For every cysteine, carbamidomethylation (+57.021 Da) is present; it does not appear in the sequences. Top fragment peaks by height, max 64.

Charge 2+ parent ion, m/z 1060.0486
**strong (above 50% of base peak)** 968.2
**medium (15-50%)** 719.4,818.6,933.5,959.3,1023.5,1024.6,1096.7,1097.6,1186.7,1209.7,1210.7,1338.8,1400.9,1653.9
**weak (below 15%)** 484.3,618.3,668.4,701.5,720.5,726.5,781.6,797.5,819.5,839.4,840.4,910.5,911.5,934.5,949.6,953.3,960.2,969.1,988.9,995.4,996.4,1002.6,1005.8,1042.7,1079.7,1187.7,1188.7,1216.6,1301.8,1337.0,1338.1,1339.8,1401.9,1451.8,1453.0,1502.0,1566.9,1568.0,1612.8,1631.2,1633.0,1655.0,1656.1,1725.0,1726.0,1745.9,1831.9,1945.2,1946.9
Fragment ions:
- 618.3: y5
- 719.4: y6 +T
- 818.6: y7 +V
- 933.5: y8 +D
- 1096.7: y9 +Y
- 1209.7: y10 +L
- 1338.8: y11 +E
- 1451.8: y12 +L
- 726.5: y12 2+
- 1566.9: y13 +D
- 1653.9: y14 +S
- 1725.0: y15 +A
- 968.2: y17 2+ +PI
- 668.4: b7
- 781.6: b8 +L
- 910.5: b9 +E
- 1023.5: b10 +L
- 1186.7: b11 +Y
- 1301.8: b12 +D
- 1400.9: b13 +V
- 1502.0: b14 +T
- 1831.9: b17 +ENS
- 1945.2: b18 +L
- 701.5: y6-H2O
- 1079.7: y9-NH3
- 959.3: y17-H2O 2+
- 1612.8: b15-H2O
- 720.5: y6 M+1
- 819.5: y7 M+1
- 934.5: y8 M+1
- 1097.6: y9 M+1
- 1187.7: b11 M+1
- 1210.7: y10 M+1
- 1339.8: y11 M+1
- 1401.9: b13 M+1
- 1453.0: y12 M+1
- 1568.0: y13 M+1
- 1655.0: y14 M+1
Best candidate: ALPIASDLELYDVTENSLR
Reliability: 0.99
Modifications: none
Monoisotopic mass: 2118.0845 Da
Mass error: -0.9 ppm
Share of listed intensity explained: 81%
Peptide ends: one end was not made by the enzyme
Order not fixed by the main ion series: A1-L2, P3-I4, E15-S17

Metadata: The sample was sourced from Sus scrofa domesticus. The sample: material: decellularized breast fatty tissue extracellular matrix. For digestion, trypsin was used. The instrument was LTQ Orbitrap Elite. Fragment masses are of low resolution, good to about 0.5 m/z.